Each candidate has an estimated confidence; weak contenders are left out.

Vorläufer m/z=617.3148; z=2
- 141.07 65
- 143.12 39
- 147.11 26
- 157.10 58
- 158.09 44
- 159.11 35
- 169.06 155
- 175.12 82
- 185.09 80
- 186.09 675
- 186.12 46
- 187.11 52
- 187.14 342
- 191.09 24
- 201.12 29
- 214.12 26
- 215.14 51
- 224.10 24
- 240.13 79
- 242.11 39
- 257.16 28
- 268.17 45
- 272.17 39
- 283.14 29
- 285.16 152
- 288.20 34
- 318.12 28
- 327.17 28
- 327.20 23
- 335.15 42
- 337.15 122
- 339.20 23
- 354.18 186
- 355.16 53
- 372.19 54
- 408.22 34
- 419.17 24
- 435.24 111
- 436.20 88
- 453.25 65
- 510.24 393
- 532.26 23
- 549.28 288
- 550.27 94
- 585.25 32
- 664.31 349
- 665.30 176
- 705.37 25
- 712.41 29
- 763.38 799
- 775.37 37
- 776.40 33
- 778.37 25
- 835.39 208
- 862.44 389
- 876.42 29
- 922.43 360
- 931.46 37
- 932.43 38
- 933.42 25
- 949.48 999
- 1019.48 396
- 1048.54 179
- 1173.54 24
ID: ANVSVVDLTC[Carbamidomethyl]R (confidence 99%)
Formula: C50H88N16O18S | Calculated monoisotopic mass: 1232.6183 Da | Intensity explained: 63% | Bonds covered: 8 of 10 | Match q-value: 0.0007 | Protein: Glyceraldehyde-3-phosphate dehydrogenase (GAPDH, P04406) | Protein positions: 238-248 | Protein's organism: Homo sapiens | Observed mass: 1232.615 Da | Stretches of unproven order: A1-N2, L8-T9
Peak assignments: y(1) 175.12; y(2) 335.15; y(4) 549.28; y(5) 664.31; y(6) 763.38; y(7) 862.44; y(8) 949.48; y(9) 1048.54; b(2) 186.09; b(3) 285.16; b(4) 372.19; y(2)-NH3 318.12; y(3)-NH3 419.17; y(8)-H2O 931.46; b(2)-NH3 169.06; b(4)-H2O 354.18; b(4)-NH3 355.16; b(5)-H2O 453.25; a(2) 158.09; a(3) 257.16; internal VS-CO 159.11; internal NV-CO 186.12; internal VS 187.11; internal LT-CO 187.14; internal NV 214.12; internal LT 215.14

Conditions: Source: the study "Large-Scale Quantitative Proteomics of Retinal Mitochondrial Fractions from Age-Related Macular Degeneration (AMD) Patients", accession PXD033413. Sample: Homo sapiens. Experimental condition: material: retinal pigment epithelium, organelle-enriched fraction; clinical group: no AMD (Minnesota Grading System stage 1). Protease: trypsin. The spectra were recorded on Orbitrap Fusion Lumos.